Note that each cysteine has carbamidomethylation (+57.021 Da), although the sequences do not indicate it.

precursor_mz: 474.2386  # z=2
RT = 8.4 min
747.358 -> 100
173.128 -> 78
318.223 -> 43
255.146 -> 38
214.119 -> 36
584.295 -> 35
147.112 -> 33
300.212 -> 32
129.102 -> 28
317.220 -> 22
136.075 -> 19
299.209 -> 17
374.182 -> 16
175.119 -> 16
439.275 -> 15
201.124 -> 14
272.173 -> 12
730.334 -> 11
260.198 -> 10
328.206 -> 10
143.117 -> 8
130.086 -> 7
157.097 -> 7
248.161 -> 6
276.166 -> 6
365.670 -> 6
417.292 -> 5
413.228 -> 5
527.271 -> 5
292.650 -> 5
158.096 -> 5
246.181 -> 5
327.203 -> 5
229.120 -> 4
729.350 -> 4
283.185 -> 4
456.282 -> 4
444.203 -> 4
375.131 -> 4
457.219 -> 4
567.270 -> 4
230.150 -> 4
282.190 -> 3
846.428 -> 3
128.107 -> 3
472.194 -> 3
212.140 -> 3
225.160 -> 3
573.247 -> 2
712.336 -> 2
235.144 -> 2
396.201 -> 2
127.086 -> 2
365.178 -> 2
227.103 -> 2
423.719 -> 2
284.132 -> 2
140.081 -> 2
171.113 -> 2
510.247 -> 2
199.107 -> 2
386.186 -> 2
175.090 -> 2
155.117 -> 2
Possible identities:
1. TVYGNHTR (prob. 0.99)
Modifications: none | Formula: C40H62N14O13 | Intensity explained: 46% | Bond coverage: 7 of 7 | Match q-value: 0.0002 | Precursor neutral mass: 946.463 Da
Assignments:
136.075: immonium Y
158.096: y1-NH3
173.128: a2
175.119: y1
201.124: b2
276.166: y2
284.132: y5-NH3^2
292.650: y5^2
365.178: y6-H2O^2
365.670: y6-NH3^2
374.182: y6^2
396.201: y3-NH3
413.228: y3
423.719: y7^2
472.194: int. YGNH
510.247: y4-NH3
527.271: y4
567.270: y5-NH3
584.295: y5
729.350: y6-H2O
730.334: y6-NH3
747.358: y6
846.428: y7

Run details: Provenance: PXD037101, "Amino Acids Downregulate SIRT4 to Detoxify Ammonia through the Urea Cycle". The biological source of the sample is Mus musculus. Enzyme used for proteolysis: trypsin. These are HCD spectra acquired on Orbitrap Fusion Lumos.